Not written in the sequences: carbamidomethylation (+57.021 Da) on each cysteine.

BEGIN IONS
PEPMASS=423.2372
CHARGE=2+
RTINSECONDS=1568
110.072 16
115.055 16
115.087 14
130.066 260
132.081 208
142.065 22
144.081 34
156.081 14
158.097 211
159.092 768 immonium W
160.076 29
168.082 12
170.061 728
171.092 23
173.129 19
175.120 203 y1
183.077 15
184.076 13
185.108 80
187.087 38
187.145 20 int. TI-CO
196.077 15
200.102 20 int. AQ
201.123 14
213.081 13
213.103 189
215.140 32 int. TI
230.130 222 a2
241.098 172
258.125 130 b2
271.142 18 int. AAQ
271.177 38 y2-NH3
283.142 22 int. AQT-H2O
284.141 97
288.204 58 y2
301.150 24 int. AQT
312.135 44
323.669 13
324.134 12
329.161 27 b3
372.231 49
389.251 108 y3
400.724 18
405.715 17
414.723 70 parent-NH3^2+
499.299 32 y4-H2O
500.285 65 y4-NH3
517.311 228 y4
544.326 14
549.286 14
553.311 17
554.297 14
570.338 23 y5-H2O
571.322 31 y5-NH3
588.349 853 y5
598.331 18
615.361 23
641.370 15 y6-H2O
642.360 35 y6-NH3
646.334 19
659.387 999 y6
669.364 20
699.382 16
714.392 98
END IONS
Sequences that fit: {"WAAQTIR": "firm"}
Modified residues: none | Calculated mass: 844.4555 Da | Matched intensity: 60% | Bonds covered: 6 of 6 | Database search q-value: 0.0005 | Taxon: Homo sapiens

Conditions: The sample comes from Homo sapiens. The protease here was trypsin. How were the spectra acquired? On Q Exactive, using HCD.